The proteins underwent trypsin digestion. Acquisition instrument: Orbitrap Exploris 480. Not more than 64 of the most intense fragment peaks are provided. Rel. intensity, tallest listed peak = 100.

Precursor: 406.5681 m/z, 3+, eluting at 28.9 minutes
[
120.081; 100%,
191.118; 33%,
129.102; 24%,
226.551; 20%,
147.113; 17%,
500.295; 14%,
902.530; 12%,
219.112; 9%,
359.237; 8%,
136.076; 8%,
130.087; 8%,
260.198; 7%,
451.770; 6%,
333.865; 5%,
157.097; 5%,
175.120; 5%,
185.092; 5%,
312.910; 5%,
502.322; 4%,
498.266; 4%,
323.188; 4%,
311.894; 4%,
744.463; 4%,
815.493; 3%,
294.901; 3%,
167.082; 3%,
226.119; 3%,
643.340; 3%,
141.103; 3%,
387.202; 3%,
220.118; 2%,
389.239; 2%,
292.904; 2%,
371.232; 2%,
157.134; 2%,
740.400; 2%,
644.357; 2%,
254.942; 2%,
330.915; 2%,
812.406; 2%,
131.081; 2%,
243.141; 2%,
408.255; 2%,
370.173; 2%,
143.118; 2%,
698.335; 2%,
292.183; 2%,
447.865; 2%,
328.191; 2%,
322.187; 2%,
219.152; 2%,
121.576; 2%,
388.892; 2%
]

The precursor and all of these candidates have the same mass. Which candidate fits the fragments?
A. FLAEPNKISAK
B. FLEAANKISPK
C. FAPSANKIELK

Candidate C.

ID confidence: confident, 99%
Annotated peaks: 120.081: immonium F | 129.102: y1-H2O | 130.087: y1-NH3 | 147.113: y1 | 157.097: internal PS-CO | 167.082: internal PS-H2O | 185.092: internal PS | 191.118: a2 | 219.112: b2 | 260.198: y2 | 333.865: y9+++ | 370.173: internal PSAN | 371.232: y3-H2O | 389.239: y3 | 408.255: y7++ | 451.770: y8++ | 498.266: internal PSANK | 500.295: y9++ | 502.322: y4 | 744.463: y6 | 815.493: y7 | 902.530: y8